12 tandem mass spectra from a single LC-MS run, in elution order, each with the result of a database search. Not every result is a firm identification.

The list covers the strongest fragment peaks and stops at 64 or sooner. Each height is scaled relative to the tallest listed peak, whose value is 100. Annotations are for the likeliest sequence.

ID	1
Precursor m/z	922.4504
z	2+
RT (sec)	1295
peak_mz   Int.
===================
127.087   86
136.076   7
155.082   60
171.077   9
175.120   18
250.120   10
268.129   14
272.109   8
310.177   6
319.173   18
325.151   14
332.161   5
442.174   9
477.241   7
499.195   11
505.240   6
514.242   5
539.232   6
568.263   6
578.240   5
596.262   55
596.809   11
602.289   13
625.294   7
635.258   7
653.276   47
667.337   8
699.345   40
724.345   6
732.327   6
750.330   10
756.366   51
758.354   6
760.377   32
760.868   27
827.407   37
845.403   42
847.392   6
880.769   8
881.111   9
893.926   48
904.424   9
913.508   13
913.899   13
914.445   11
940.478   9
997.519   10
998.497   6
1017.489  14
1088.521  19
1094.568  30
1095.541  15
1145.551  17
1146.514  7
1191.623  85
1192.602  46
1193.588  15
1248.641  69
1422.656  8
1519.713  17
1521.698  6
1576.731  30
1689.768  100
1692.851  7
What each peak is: no assignments
Best hit: unassigned

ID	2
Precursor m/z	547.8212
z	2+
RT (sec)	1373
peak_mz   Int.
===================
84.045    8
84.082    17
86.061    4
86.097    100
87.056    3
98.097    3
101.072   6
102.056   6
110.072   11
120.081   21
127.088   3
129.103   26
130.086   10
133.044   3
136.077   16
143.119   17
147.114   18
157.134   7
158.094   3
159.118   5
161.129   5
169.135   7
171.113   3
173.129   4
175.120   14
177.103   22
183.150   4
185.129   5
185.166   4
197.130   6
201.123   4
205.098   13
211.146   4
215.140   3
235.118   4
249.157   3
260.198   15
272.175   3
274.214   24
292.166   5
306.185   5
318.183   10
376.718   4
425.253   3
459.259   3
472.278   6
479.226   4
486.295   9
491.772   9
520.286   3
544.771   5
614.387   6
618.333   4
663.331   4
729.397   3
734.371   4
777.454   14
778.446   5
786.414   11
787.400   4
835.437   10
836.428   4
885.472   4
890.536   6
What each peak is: no assignments
Best hit: no confident match

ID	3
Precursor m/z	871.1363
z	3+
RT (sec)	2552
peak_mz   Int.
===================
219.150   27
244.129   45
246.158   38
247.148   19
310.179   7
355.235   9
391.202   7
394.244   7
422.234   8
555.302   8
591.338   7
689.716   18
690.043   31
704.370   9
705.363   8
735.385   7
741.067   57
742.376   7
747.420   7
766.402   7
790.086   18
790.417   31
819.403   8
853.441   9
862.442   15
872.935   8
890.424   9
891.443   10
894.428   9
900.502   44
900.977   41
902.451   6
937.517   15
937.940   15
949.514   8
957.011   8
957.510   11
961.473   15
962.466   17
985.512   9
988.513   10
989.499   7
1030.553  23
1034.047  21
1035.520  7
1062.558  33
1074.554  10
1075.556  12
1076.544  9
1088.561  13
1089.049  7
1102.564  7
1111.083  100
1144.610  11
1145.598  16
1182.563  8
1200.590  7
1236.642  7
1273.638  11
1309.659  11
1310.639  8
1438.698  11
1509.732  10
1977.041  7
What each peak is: no assignments
Best hit: not identified

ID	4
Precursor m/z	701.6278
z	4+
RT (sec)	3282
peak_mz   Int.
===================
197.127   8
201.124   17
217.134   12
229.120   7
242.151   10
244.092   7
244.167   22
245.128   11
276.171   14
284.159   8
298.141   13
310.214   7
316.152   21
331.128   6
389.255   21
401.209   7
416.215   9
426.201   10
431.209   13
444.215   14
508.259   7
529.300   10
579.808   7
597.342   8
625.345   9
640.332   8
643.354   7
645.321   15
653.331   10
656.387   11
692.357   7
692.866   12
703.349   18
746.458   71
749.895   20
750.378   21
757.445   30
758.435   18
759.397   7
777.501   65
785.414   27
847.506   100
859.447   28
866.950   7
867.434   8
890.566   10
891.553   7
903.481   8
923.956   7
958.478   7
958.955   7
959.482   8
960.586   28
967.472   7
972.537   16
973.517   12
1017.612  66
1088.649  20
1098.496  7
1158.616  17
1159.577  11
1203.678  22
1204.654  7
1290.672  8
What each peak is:
mz,ion
244.167,y2+ +PK
656.387,y6+
757.445,y7+ +T
242.151,b2+ +IQ
640.332,b5+ +FHN
749.895,b12++
785.414,b13++ +A
866.950,b14++ +Y
923.956,b15++ +N
967.472,b16++ +S
645.321,b16+++
508.259,b4-H2O+
958.478,b16-H2O++
958.955,b16-NH3++
Best hit: IQFHNVK[+14.0157]PEYLDAYNSLTEAVLPK (very low, 25%) or IQFHNVKPE[+14.0157]YLDAYNSLTEAVLPK (very low, 5%) or IQFHNVKPEYLD[+14.0157]AYNSLTEAVLPK (very low, 5%)

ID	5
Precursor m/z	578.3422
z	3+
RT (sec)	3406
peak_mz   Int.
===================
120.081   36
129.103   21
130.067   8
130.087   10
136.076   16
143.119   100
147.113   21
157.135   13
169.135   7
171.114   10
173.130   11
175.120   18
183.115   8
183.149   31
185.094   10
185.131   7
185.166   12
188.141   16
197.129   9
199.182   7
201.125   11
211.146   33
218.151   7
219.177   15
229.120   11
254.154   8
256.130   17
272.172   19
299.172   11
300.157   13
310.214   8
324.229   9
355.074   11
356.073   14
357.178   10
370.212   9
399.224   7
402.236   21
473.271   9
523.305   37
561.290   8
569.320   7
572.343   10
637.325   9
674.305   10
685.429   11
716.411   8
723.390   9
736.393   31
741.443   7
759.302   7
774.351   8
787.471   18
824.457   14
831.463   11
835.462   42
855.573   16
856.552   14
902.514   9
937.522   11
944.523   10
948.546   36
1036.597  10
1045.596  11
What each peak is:
mz,ion
147.113,y1+ +K
402.236,y4+ +PGT
473.271,y5+ +A
824.457,y8+ +THL
1036.597,y10+ +VI
171.114,b1+ +[+57.0215]-L
299.172,b2+ +Q
370.212,b3+ +A
129.103,y1-H2O+
130.087,y1-NH3+
569.320,y6-NH3+
143.119,a1+
572.343,parent-H2O+++
256.130,internal-PGT
300.157,internal-AVE
399.224,internal-AVEV
Best hit: [+57.0215]-LQAVEVVITHLAPGTK (high, 90%)
Cleavages seen: 8 of 15
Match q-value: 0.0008
Taxon: Homo sapiens
Stretches of unproven order: V4-V6, V7-I8, T9-L11, P13-T15

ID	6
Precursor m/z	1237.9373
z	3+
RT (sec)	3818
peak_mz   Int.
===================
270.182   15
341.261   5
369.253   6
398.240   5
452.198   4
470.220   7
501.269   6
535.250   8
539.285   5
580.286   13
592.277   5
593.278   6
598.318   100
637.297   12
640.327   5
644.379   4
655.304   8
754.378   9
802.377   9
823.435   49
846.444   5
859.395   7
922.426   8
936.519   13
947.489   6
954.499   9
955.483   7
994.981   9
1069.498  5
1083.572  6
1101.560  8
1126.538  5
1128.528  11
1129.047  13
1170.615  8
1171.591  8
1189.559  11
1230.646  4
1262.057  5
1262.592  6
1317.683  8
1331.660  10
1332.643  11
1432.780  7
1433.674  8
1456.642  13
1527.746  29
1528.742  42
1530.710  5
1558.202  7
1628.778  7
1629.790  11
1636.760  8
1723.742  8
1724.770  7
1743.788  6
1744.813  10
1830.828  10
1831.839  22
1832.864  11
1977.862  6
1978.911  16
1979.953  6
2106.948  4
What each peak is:
mz,ion
501.269,y4+
598.318,y5+ +P
823.435,y7+ +PQ
936.519,y8+ +L
1083.572,y9+ +F
1170.615,y10+ +S
1317.683,y11+ +F
994.981,y18++
655.304,b8+
922.426,b11+ +PP[+15.9949]G
1189.559,b14+ +PP[+15.9949]G
1456.642,b17+ +PP[+15.9949]G
637.297,b8-H2O+
535.250,internal-PP[+15.9949]GPP[+15.9949]G
Best hit: TGDAGPVGPP[+15.9949]GPP[+15.9949]GPP[+15.9949]GPP[+15.9949]GPPSAGFDFSFLPQPPQEK (very low, 30%)

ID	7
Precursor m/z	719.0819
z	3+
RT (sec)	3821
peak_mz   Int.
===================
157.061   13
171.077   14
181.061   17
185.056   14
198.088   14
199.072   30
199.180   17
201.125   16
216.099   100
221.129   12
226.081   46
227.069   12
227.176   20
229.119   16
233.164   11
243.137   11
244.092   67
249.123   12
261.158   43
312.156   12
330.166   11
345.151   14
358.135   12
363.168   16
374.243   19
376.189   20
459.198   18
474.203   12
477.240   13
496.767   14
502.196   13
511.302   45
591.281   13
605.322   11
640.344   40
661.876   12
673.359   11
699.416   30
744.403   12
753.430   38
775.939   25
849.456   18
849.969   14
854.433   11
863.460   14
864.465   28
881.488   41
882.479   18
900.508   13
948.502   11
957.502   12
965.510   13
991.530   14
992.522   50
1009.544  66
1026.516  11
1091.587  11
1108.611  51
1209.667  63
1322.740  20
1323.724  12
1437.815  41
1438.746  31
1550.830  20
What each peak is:
mz,ion
699.416,y6+
744.403,y14++
227.176,b2+ +LL
199.180,a2+
Best hit: LLLEAQAATGFLLDPVK[+14.0157]GER (very low, 20%) or LLLEAQAATGFLLDPVKGE[+14.0157]R (very low, 5%)

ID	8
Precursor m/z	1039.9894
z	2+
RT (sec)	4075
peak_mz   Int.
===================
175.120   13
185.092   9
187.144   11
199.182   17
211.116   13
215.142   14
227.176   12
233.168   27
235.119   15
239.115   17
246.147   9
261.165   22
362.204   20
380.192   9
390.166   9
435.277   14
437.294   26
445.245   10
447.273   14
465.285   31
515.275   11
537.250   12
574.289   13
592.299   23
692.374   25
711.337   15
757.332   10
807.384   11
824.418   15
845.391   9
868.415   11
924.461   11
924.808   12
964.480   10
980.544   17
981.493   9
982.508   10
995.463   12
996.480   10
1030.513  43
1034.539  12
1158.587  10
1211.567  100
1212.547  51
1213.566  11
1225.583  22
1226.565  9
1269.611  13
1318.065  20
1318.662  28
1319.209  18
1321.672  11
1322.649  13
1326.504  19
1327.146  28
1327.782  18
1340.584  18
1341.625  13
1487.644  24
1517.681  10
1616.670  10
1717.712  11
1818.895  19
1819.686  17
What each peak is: no assignments
Best hit: unidentified

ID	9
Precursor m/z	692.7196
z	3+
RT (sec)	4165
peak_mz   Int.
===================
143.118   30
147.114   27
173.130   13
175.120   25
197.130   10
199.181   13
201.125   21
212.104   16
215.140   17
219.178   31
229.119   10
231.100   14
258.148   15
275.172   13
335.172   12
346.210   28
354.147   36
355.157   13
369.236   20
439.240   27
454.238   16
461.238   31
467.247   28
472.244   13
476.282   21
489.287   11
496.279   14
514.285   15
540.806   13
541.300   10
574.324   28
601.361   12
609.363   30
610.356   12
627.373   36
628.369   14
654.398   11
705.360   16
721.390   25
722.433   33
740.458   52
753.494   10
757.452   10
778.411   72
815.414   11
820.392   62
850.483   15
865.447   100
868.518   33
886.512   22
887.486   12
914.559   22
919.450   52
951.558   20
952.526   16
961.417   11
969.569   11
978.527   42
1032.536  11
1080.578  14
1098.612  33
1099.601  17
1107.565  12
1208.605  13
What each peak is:
mz,ion
147.114,y1+ +K
275.172,y2+ +Q
346.210,y3+ +A
461.238,y4+ +D
574.324,y5+ +L
721.390,y6+ +F
778.411,y7+ +G
865.447,y8+ +S
978.527,y9+ +L
1107.565,y10+ +E
1208.605,y11+ +T
514.285,b4+
627.373,b5+ +L
740.458,b6+ +L
868.518,b7+ +Q
969.569,b8+ +T
1098.612,b9+ +E
258.148,y2-NH3+
496.279,b4-H2O+
609.363,b5-H2O+
610.356,b5-NH3+
951.558,b8-H2O+
952.526,b8-NH3+
476.282,b8-H2O++
540.806,b9-H2O++
541.300,b9-NH3++
215.140,a2+
173.130,internal-LS-CO
201.125,internal-LS
229.119,internal-LD
231.100,internal-TE
472.244,internal-LQTE
Best hit: ELK[+14.0157]ELLQTELSGFLDAQK (low, 50%) or ELKE[+14.0157]LLQTELSGFLDAQK (very low, 20%) or E[+14.0157]LKELLQTELSGFLDAQK (very low, 20%)
Taxon: Homo sapiens

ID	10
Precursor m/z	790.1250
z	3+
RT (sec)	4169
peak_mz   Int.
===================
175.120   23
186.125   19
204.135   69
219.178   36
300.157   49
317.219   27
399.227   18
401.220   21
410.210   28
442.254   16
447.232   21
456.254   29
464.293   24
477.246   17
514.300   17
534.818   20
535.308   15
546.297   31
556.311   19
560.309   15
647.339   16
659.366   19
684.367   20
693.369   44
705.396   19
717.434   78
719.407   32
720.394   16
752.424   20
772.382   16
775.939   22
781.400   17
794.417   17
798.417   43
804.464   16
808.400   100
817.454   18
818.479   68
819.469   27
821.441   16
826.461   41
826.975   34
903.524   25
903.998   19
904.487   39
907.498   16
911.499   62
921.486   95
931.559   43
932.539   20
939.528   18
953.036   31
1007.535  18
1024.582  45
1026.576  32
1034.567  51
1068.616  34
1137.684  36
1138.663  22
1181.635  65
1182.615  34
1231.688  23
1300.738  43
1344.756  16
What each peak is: no assignments
Best hit: no peptide assigned

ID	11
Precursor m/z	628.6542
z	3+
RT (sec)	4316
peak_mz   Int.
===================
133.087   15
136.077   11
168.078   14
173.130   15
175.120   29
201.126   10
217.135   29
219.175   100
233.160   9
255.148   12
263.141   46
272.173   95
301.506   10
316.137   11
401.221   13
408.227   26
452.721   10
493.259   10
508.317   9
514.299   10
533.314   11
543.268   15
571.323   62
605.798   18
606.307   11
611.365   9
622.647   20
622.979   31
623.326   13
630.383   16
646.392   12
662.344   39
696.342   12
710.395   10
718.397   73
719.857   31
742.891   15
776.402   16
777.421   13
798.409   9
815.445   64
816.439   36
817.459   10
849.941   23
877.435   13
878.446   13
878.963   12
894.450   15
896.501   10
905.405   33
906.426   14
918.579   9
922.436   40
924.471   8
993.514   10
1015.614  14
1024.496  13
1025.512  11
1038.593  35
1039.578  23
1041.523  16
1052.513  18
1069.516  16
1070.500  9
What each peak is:
mz,ion
175.120,y1+ +R
272.173,y2+ +P
401.221,y3+ +E
514.299,y4+ +L
571.323,y5+ +G
718.397,y6+ +F
815.445,y7+ +P
408.227,y7++
605.798,y10++ +PE[+21.9819]F
662.344,y11++ +L
719.857,y12++ +D
776.402,y13++ +I
849.941,y14++ +F
878.446,y15++ +G
922.436,b8+
1069.516,b9+ +F
255.148,y2-NH3+
798.409,y7-NH3+
168.078,b2-H2O+
316.137,b3-NH3+
543.268,b5-H2O+
905.405,b8-NH3+
622.647,parent-H2O+++
622.979,parent-NH3+++
Best hit: QGFIDLPEFPFGLEPR with a sodium ion in place of a proton (+21.982 Da); the site is not settled (high, 90%)
Taxon: Homo sapiens

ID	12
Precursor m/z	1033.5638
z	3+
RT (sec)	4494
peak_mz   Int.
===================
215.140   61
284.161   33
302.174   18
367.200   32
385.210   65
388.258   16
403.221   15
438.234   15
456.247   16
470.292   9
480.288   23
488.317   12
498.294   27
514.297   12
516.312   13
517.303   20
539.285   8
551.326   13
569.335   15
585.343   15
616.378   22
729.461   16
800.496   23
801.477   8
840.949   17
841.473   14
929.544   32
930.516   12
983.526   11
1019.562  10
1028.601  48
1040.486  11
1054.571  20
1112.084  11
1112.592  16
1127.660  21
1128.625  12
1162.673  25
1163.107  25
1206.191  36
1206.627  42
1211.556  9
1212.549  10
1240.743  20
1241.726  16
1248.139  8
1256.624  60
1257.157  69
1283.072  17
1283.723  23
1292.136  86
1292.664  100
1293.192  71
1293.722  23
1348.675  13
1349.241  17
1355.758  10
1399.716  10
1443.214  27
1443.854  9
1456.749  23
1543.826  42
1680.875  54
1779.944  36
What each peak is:
mz,ion
388.258,y3+ +NLK[+14.0157]
517.303,y4+ +E
616.378,y5+ +V
729.461,y6+ +I
800.496,y7+ +A
929.544,y8+ +E
1028.601,y9+ +V
1127.660,y10+ +V
1240.743,y11+ +L
1355.758,y12+ +D
840.949,y15++ +HST
1054.571,y20++
1112.084,y21++ +D
215.140,b2+ +TL
302.174,b3+ +S
403.221,b4+ +T
516.312,b5+ +I
1248.139,y24-NH3++
284.161,b3-H2O+
385.210,b4-H2O+
498.294,b5-H2O+
569.335,b6-H2O+
456.247,internal-IVEN
1112.592,y21++ isotope
Best hit: TLSTIATSTDAASVVHSTDLVVEAIVENLK[+14.0157] (moderate, 70%) or TLSTIATSTDAASVVHSTDLVVEAIVE[+14.0157]NLK (very low, 5%)

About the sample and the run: This sample is of Homo sapiens origin. Sample conditions: material: kidney biopsy, formalin-fixed paraffin-embedded; clinical group: focal segmental glomerulosclerosis (children). The protease here was trypsin. Acquisition details: instrument Q Exactive HF, fragmentation HCD.